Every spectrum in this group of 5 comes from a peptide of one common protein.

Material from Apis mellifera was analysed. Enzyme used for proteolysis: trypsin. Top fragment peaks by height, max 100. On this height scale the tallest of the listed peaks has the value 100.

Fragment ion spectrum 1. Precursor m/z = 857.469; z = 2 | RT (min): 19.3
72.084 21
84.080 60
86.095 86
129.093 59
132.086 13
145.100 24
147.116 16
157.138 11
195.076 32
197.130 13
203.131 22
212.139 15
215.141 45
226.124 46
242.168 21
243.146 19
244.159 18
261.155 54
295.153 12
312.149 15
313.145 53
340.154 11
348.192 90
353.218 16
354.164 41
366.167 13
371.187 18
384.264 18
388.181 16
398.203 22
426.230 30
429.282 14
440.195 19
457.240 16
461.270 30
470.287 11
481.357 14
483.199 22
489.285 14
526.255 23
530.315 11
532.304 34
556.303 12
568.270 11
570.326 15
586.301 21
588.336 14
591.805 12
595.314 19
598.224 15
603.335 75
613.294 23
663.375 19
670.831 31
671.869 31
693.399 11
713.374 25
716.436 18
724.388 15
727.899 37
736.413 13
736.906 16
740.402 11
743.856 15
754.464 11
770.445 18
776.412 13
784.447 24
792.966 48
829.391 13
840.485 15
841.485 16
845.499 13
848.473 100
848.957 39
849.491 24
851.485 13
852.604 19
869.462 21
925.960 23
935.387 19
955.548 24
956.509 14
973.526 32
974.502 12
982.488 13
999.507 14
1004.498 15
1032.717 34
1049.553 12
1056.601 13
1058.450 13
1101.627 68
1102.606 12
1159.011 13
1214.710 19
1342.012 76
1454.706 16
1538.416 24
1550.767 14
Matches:
* EIEQLKQEIAALSNK [99%]
Ion assignments: y1 (147.116) | y2 (261.155) | y3 (348.192) | y4 (461.270) | y5 (532.304) | y6 (603.335) | y7 (716.436) | y8 (845.499) | y9 (973.526) | y10 (1101.627) | y11 (1214.710) | y12++ (671.869) | y13++ (736.413) | y14++ (792.966) | b7 (869.462) | b9++ (556.303) | b10++ (591.805) | b14++ (784.447) | y2-H2O (243.146) | y6-NH3 (586.301) | y9-H2O (955.548) | y9-NH3 (956.509) | y12-NH3++ (663.375) | y13-NH3++ (727.899) | b3-H2O (354.164) | b4-NH3 (483.199) | b5-H2O (595.314) | b6-NH3 (724.388) | b7-H2O (851.485) | b7-H2O++ (426.230) | b14-NH3 (1550.767) | a2 (215.141) | a7 (841.485) | prec-H2O++ (848.473) | prec-NH3++ (848.957) | int(IEQ) (371.187) | imm(K-NH3) (84.080) | imm(L/I) (86.095) | y13++ M+1 (736.906)

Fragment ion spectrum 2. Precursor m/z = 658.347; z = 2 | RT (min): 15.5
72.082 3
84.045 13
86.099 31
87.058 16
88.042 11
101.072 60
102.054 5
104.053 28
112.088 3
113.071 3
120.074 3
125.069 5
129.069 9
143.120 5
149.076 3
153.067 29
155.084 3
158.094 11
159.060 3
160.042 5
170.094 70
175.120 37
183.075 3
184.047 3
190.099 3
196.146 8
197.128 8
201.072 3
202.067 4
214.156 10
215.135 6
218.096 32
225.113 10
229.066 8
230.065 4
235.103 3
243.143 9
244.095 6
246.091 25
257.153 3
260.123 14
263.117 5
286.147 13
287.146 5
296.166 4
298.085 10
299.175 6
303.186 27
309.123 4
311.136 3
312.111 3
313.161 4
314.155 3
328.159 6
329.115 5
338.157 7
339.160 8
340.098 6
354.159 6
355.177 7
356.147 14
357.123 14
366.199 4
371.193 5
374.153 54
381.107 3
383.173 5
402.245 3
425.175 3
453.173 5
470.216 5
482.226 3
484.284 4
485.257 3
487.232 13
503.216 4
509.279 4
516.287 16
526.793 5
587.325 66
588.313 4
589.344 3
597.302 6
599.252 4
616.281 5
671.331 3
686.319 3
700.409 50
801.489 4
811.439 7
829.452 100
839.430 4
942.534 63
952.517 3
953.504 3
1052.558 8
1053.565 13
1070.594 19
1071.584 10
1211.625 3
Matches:
* NMQIELANVQR [90%]
Ion assignments: y1 (175.120) | y3 (402.245) | y4 (516.287) | y5 (587.325) | y6 (700.409) | y7 (829.452) | y8 (942.534) | y9 (1070.594) | b2 (246.091) | b3 (374.153) | b4 (487.232) | b5 (616.281) | y1-NH3 (158.094) | y2-NH3 (286.147) | y7-H2O (811.439) | y9-NH3 (1053.565) | y9-H2O++ (526.793) | b2-NH3 (229.066) | b3-NH3 (357.123) | b5-NH3 (599.252) | a2 (218.096) | int(LAN) (299.175) | int(QIE) (371.193) | imm(V) (72.082) | imm(E-H2O) (84.045) | imm(L/I) (86.099) | imm(N) (87.058) | imm(Q) (101.072) | imm(E) (102.054) | imm(M) (104.053) | imm(R-NH3) (112.088) | y2-NH3 M+1 (287.146) | y9 M+1 (1071.584)

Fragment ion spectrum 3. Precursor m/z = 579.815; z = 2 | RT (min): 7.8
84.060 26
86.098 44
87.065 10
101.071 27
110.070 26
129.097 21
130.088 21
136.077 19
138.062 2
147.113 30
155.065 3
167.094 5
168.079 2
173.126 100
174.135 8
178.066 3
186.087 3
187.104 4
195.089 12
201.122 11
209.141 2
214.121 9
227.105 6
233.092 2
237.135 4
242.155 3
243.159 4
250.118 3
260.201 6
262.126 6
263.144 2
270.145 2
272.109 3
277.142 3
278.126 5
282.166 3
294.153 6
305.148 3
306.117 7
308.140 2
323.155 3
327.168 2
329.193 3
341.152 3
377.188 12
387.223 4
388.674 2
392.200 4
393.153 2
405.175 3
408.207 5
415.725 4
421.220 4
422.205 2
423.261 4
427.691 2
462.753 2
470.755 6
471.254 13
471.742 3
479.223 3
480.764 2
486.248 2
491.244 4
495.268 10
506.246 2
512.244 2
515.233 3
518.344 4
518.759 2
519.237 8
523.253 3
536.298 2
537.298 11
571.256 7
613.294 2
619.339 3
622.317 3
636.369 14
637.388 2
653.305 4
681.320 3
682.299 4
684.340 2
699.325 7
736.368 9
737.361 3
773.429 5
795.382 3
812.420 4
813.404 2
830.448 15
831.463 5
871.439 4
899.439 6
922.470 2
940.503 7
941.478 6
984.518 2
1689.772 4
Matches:
* SLQGHVNYLK [99%]
Ion assignments: y1 (147.113) | y2 (260.201) | y3 (423.261) | y4 (537.298) | y5 (636.369) | y6 (773.429) | y6++ (387.223) | y7 (830.448) | y7++ (415.725) | y9++ (536.298) | b2 (201.122) | b3 (329.193) | b5 (523.253) | b5++ (262.126) | b6 (622.317) | b7 (736.368) | b8 (899.439) | y1-NH3 (130.088) | y5-NH3 (619.339) | y7-NH3 (813.404) | y8-NH3 (941.478) | y8-NH3++ (471.254) | b5-NH3 (506.246) | a2 (173.126) | a5 (495.268) | a8 (871.439) | int(GH-CO) (167.094) | int(QG) (186.087) | int(GH) (195.089) | int(HV-CO) (209.141) | int(VN) (214.121) | int(HV) (237.135) | int(GHV) (294.153) | imm(L/I) (86.098) | imm(Q) (101.071) | imm(H) (110.070) | imm(Y) (136.077) | b7 M+1 (737.361) | y7 M+1 (831.463)

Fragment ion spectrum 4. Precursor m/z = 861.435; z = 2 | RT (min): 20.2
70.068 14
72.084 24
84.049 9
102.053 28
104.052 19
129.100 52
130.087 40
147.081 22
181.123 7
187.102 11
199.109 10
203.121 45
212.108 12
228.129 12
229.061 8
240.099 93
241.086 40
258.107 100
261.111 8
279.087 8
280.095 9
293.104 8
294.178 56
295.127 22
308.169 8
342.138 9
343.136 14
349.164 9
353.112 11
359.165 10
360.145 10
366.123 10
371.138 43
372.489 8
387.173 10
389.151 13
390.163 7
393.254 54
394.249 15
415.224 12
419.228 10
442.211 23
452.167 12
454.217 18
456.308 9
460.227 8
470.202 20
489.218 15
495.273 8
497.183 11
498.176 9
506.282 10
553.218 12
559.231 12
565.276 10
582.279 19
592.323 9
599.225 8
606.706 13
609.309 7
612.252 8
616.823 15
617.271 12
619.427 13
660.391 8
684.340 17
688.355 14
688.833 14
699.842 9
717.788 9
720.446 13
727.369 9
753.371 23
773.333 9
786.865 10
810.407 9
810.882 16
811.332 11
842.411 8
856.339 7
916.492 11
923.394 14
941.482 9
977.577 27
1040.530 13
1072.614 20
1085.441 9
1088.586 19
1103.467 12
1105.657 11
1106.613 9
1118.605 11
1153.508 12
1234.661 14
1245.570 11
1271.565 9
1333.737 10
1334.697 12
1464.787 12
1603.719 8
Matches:
* EQMVEQEQTLIVFK [99%]
Ion assignments: y2 (294.178) | y3 (393.254) | y5 (619.427) | y6 (720.446) | y8 (977.577) | y9 (1105.657) | y10 (1234.661) | y11 (1333.737) | y12 (1464.787) | b2 (258.107) | b3 (389.151) | b5 (617.271) | b9 (1103.467) | y1-H2O (129.100) | y1-NH3 (130.087) | y9-NH3 (1088.586) | y10-NH3++ (609.309) | b2-H2O (240.099) | b2-NH3 (241.086) | b3-H2O (371.138) | b4-H2O (470.202) | b7-H2O (856.339) | b9-H2O (1085.441) | a1 (102.053) | imm(M) (104.052)

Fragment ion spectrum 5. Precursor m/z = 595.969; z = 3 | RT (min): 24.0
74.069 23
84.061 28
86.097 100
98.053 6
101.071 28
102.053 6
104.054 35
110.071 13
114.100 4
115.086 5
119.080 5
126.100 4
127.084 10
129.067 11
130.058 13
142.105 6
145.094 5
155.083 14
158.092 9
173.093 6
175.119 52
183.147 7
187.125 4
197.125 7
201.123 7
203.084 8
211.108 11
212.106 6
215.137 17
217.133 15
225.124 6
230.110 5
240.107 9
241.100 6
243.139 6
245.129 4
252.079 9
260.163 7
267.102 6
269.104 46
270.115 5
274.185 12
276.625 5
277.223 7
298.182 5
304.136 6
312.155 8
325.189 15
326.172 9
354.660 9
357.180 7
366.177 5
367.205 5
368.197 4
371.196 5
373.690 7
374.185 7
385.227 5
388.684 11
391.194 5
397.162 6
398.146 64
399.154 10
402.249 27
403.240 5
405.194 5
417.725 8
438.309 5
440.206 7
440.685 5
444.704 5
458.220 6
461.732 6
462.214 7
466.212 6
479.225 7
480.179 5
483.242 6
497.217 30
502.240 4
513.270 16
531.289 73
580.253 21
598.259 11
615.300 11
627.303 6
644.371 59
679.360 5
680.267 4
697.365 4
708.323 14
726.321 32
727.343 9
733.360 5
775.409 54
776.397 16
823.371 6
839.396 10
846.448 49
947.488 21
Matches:
* MHEVTQLTAMLEQVR [99%]
Ion assignments: y1 (175.119) | y2 (274.185) | y3 (402.249) | y4 (531.289) | y5 (644.371) | y6 (775.409) | y7 (846.448) | y8 (947.488) | b2 (269.104) | b3 (398.146) | b4 (497.217) | b5 (598.259) | b6 (726.321) | b7 (839.396) | y1-NH3 (158.092) | y3-NH3 (385.227) | y4-H2O (513.270) | b4-H2O++ (240.107) | b5-H2O (580.253) | b6-H2O (708.323) | b6-H2O++ (354.660) | b8-H2O++ (461.732) | b8-NH3++ (462.214) | int(TA-CO) (145.094) | int(TA-H2O) (155.083) | int(TA) (173.093) | int(LT-H2O) (197.125) | int(VT) (201.123) | int(AM) (203.084) | int(TQ-H2O) (212.106) | int(LT) (215.137) | int(ML-CO) (217.133) | int(TQ) (230.110) | int(ML) (245.129) | int(TAM) (304.136) | int(EQV) (357.180) | int(HEV) (366.177) | int(LEQ) (371.196) | int(EVTQ) (458.220) | imm(L/I) (86.097) | imm(Q) (101.071) | imm(E) (102.053) | imm(M) (104.054) | imm(H) (110.071) | b3 M+1 (399.154)

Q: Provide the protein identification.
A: Uncharacterized protein LOC726347 (LOC726347, A0A7M7MY95).

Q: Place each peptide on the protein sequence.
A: EIEQLKQEIAALSNK (303-317), NMQIELANVQR (673-683), EQMVEQEQTLIVFK (841-854), MHEVTQLTAMLEQVR (1040-1054), SLQGHVNYLK (1127-1136).

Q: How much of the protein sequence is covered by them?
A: 65 of 1169 residues; coverage 6%.